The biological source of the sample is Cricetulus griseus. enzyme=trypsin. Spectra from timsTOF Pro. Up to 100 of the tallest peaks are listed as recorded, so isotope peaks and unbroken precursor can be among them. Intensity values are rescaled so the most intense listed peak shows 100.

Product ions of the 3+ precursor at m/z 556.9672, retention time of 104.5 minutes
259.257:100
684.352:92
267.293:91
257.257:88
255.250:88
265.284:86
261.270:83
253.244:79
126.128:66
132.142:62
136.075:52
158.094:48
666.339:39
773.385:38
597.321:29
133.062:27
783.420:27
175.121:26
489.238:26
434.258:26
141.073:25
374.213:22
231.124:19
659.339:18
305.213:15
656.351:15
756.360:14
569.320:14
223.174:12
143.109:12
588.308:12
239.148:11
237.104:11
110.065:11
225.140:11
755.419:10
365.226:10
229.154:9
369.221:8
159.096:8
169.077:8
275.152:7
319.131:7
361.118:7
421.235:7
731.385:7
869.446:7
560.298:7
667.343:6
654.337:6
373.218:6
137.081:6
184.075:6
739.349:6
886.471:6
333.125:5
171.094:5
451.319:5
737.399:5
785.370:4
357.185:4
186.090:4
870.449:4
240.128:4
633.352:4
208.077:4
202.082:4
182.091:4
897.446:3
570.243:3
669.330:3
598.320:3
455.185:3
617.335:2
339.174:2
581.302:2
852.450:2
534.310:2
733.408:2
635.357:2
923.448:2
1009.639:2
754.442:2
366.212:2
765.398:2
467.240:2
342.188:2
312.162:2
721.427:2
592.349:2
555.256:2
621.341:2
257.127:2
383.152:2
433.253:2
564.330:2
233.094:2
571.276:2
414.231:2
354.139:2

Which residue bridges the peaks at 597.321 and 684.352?
Delta = 87.031; match: serine (S) (residue mass 87.032).

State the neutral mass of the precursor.
1667.880 Da, calculated as (m/z − 1.00728) × 3.

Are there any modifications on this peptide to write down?
Reportable modification: yes; a TMTpro tag on the N-terminus.

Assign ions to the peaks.
175.121	y1 +R
374.213	y3 +QA
489.238	y4 +D
588.308	y5 +V
659.339	y6 +A
773.385	y7 +N
886.471	y8 +L
434.258	b1 +(tmtpro)-E
597.321	b2 +Y
684.352	b3 +S
783.420	b4 +V
158.094	y1-NH3
357.185	y3-NH3
571.276	y5-NH3
756.360	y7-NH3
869.446	y8-NH3
666.339	b3-H2O
765.398	b4-H2O
569.320	a2
656.351	a3
755.419	a4
414.231	internal-SVLN
136.075	Imm-Y
305.213	cleaved tag
126.128	reporter ion
132.142	reporter ion
159.096	y1-NH3+i
598.320	b2+i
667.343	b3-H2O+i
870.449	y8-NH3+i

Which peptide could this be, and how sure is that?
1) (tmtpro)-EYSVLNAVDQAR (99%)

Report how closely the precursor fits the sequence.
The theoretical m/z is 556.9674, which gives an error of -0.3 ppm.

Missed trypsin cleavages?
Zero.